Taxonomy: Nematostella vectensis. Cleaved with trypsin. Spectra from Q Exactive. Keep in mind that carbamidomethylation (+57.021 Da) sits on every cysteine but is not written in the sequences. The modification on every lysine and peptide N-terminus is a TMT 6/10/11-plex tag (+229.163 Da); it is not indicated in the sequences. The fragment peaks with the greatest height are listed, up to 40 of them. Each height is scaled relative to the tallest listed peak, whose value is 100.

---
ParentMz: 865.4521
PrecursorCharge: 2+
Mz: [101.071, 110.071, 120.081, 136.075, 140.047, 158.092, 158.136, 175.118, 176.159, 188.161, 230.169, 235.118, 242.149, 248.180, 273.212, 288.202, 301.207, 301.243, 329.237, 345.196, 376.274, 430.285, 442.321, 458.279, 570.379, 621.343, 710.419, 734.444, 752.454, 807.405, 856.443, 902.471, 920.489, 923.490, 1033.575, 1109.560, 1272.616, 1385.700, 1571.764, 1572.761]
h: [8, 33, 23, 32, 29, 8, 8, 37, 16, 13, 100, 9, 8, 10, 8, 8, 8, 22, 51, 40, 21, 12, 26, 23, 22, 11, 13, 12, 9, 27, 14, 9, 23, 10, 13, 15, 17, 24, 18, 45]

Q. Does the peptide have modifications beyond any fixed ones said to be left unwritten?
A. The answer is no.

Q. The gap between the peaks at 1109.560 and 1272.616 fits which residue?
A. With a residue mass of 163.063, tyrosine (Y) matches the gap of 163.056.

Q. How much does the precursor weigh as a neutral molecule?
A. 1728.890 Da. Working: subtract the proton mass 1.00728 from the m/z, then multiply by 2.

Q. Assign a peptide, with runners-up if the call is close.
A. DLYGELLQGYSSR
Chance of being right: 0.99
Close rivals: none close

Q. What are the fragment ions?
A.
230.169: whole tag
345.196: b1
175.118: y1
136.075: imm Y
807.405: b5
1385.700: y12
920.489: b6
458.279: b2
1272.616: y11
1109.560: y10
856.443: p-18^2
1033.575: b7
430.285: a2
621.343: b3
923.490: y8
902.471: b6-18
158.092: y1-17
101.071: imm Q

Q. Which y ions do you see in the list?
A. y1, y8, y10, y11 and y12.

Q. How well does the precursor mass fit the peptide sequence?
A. The calculated m/z equals 865.4516; accordingly, the error equals +0.6 ppm.

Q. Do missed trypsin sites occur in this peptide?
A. There are none.

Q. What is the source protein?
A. Protein MIX23 (NEMVEDRAFT_v1g244177, A7SBS3), residues 100 to 112.